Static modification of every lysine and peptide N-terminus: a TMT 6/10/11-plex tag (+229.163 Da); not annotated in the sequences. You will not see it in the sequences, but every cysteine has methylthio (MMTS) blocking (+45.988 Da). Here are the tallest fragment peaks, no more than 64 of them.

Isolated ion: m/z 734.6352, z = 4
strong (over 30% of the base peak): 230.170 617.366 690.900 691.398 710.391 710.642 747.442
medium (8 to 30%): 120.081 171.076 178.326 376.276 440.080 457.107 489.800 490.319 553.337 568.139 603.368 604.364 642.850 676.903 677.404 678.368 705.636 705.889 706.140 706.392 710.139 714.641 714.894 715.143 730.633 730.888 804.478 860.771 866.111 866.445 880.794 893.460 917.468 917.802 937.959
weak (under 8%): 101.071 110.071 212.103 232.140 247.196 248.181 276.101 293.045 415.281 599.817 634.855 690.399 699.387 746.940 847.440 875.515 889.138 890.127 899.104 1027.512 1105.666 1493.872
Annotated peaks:
- b7++ 13C, 691.40
- b7++, 690.90
- b8++, 747.44
- b6++, 617.37
- tag ion, 230.17
- y1, 376.28
- Imm-F, 120.08
- y3, 604.36
- b5++, 553.34
- y2, 490.32
- Imm-Q, 101.07
- b5, 1105.67
- b3++, 415.28
- b8, 1493.87
Best candidate: KIEFEQFLPMMQAIS[Phospho]NNK
ID confidence: 0.90
Next best: none
Modified residues: phosphorylation on S15; Share of listed intensity explained: 38%; Backbone bonds with an ion: 8 of 17; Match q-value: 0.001; From protein: Myosin light chain 1/3, skeletal muscle isoform (Myl1, P05977); Residues: 101-118; Neutral mass: 2934.512 Da; Residues whose order the peaks leave open: K1-E3, F4-E5, P9-S15

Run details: Sample: Mus musculus. Conditions of this sample: strain: C57BL/6J; material: quadriceps muscle; extract: TiO2 phosphopeptide enrichment (acetyl-lysine flow-through); sex: male; mixed groups: young, aged, aged + Corylin, pooled reference. Digestion enzyme: trypsin. What were the spectra measured on? Orbitrap Fusion Lumos.